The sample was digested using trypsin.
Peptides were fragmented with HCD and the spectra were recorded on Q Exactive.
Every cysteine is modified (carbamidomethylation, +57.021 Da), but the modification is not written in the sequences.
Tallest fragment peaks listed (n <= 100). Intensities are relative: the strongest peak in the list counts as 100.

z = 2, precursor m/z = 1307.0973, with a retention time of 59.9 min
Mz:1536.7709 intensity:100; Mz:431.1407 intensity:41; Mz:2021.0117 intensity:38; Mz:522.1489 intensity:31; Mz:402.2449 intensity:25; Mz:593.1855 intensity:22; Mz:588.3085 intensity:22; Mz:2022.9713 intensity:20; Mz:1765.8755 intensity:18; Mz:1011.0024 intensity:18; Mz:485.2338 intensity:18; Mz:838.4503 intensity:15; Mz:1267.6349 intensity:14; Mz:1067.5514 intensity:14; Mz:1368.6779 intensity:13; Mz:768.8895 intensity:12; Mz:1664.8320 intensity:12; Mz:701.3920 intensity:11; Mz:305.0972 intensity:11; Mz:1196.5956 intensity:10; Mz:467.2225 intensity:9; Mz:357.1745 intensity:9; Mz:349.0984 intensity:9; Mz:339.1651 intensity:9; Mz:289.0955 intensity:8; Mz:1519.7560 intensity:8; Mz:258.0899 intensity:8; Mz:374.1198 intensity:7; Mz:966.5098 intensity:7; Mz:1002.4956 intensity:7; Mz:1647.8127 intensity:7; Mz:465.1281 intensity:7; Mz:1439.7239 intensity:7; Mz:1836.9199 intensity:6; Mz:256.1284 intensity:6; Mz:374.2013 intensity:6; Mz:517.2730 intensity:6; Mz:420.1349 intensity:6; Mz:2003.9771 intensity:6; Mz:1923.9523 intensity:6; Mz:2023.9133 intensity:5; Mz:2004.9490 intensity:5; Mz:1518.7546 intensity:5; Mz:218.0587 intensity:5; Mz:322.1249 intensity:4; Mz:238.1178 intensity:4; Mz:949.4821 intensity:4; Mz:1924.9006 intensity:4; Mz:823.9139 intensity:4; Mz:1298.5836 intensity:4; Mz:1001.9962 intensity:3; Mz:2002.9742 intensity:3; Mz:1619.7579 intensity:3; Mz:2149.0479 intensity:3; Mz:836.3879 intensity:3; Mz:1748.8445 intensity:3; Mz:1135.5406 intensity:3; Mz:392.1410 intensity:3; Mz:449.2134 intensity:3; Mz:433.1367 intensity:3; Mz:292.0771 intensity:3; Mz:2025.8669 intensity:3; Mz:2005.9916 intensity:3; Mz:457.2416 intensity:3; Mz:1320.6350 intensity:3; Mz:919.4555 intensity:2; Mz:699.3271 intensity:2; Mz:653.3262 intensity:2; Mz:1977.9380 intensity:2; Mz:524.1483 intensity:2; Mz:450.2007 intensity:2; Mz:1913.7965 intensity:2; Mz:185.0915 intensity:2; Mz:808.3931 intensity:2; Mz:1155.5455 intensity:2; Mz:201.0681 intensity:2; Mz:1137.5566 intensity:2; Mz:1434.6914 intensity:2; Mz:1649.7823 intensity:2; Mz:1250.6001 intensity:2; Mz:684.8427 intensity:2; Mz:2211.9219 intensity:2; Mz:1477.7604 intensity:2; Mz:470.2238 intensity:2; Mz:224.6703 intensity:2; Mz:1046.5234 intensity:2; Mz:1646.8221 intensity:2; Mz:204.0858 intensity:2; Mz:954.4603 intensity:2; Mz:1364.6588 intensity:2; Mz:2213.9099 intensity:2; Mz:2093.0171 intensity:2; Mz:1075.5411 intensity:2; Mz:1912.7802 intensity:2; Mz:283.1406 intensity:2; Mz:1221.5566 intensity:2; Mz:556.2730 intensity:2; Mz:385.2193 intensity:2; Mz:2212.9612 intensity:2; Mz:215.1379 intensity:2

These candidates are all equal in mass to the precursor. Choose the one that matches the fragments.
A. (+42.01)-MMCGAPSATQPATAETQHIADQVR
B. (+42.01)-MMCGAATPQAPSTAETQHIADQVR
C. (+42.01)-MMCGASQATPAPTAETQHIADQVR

A
Matching b and y ions: 29 for A, 22 for B and 24 for C.

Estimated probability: 99%
Peak identities:
402.2449,y3
517.2730,y4
588.3085,y5
701.3920,y6
838.4503,y7
966.5098,y8
1067.5514,y9
1196.5956,y10
1267.6349,y11
1368.6779,y12
684.8427,y12²⁺
1439.7239,y13
1536.7709,y14
768.8895,y14²⁺
1664.8320,y15
1765.8755,y16
1836.9199,y17
1923.9523,y18
2021.0117,y19
1011.0024,y19²⁺
1046.5234,y20²⁺
2149.0479,y21
305.0972,b2
465.1281,b3
522.1489,b4
593.1855,b5
1912.7802,b18
2025.8669,b19
2211.9219,b21
385.2193,y3-NH3
949.4821,y8-NH3
1250.6001,y11-NH3
1518.7546,y14-H2O
1519.7560,y14-NH3
1646.8221,y15-H2O
1647.8127,y15-NH3
823.9139,y15-H2O²⁺
1748.8445,y16-NH3
2002.9742,y19-H2O
2003.9771,y19-NH3
1001.9962,y19-H2O²⁺
1002.4956,y19-NH3²⁺
1298.5836,precursor-NH3²⁺
185.0915,internal PS
218.0587,internal CG
238.1178,internal APS-H2O
256.1284,internal APS
289.0955,internal CGA
292.0771,internal MC
349.0984,internal MCG
357.1745,internal PSAT
420.1349,internal MCGA
470.2238,internal PATAE
485.2338,internal PSATQ
1913.7965,b18 13C